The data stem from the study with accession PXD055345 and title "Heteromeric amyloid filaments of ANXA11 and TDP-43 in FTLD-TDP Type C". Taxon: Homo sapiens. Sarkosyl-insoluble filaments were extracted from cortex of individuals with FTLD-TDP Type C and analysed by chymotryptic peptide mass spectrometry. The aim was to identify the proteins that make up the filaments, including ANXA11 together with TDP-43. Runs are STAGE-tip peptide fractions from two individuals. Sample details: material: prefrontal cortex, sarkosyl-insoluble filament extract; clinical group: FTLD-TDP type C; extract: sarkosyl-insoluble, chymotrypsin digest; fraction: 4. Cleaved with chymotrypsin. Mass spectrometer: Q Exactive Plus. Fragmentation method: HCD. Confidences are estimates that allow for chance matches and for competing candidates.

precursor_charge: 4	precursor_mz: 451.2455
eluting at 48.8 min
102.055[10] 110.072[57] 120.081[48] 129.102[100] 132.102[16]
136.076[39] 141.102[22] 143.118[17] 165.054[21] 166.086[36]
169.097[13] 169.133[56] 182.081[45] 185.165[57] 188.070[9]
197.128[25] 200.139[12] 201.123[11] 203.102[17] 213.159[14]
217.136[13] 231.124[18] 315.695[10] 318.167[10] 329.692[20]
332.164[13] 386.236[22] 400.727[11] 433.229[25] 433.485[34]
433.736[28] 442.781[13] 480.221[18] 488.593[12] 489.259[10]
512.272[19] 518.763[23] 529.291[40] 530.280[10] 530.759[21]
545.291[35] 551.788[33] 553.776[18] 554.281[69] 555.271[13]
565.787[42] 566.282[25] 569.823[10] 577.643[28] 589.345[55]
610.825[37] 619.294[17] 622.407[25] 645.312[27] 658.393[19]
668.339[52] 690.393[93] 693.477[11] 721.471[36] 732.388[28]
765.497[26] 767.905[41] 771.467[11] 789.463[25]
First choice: APVAKDLASRDVVSRSM [99%]
Elemental formula: C75H132N24O25S | Backbone bonds with an ion: 9 of 16 | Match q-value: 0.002 | Source protein: Succinate dehydrogenase [ubiquinone] flavoprotein subunit, mitochondrial (SDHA, P31040) | Measured neutral mass: 1800.953 Da | Order not shown by the fragments: S9-V13, S14-M17
Peak labels:
554.281 → y10²⁺
668.339 → y12²⁺
767.905 → y14²⁺
610.825 → y11²⁺
545.291 → y15³⁺
433.485 → y16⁴⁺
433.736 → y16⁴⁺+i
732.388 → y13²⁺
577.643 → y16³⁺
518.763 → y9²⁺
141.102 → a2
512.272 → y14³⁺
480.221 → y4
169.097 → b2
488.593 → y13³⁺